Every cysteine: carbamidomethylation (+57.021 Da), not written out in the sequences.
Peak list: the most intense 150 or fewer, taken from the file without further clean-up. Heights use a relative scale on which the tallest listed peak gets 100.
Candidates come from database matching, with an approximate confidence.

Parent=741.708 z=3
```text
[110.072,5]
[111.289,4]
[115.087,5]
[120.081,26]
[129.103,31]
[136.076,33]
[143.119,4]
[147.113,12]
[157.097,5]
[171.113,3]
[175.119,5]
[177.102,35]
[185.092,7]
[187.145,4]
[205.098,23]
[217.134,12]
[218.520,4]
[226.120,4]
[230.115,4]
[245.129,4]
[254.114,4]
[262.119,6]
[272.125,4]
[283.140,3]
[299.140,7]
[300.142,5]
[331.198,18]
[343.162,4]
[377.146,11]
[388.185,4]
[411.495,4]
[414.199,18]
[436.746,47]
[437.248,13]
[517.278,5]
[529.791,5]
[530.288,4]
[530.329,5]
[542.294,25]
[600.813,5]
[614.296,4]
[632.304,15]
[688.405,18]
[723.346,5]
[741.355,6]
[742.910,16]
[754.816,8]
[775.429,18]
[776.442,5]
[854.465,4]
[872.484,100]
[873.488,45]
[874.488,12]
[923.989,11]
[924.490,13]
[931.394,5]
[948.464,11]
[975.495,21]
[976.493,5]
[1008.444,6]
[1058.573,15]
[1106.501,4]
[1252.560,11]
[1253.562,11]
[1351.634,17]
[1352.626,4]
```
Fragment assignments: 147.113: y1 +K; 331.198: y3 +PS; 530.329: y5 +AK; 688.405: y7 +SA; 775.429: y8 +S; 872.484: y9 +P; 436.746: y9++; 923.989: y18++; 205.098: b2 +GF; 262.119: b3 +G; 377.146: b4 +D; 1008.444: b10; 1252.560: b12 +PF; 1351.634: b13 +V; 129.103: y1-H2O; 157.097: y3-H2O++; 177.102: a2; 185.092: internal PS; 217.134: internal PF-CO; 230.115: internal SAA; 245.129: internal PF; 254.114: internal PSS-H2O; 272.125: internal PSS; 343.162: internal PSSA; 388.185: internal SGKD; 414.199: internal PSSAA; 517.278: internal PFSGK; 542.294: internal PSSAAK; 632.304: internal PFSGKD; 120.081: imm. F; 437.248: y9++ iso1; 873.488: y9 iso1; 874.488: y9 iso2; 924.490: y18++ iso1; 1253.562: b12 iso1; 1352.626: b13 iso1
Rank 1: GFGDPFSGKDPFVPSSAAKPSK (99%)
Modifications: none
Calculated mass: 2222.1008 Da
Intensity explained: 74%
Bonds covered: 11 of 21
Precursor neutral mass: 2222.102 Da
Order not shown by the fragments: G1-F2, P5-D10, P11-F12, S16-A17, A18-K19, P20-S21

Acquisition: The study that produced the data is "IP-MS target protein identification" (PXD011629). Digestion: trypsin. Note that fragmentation was by HCD.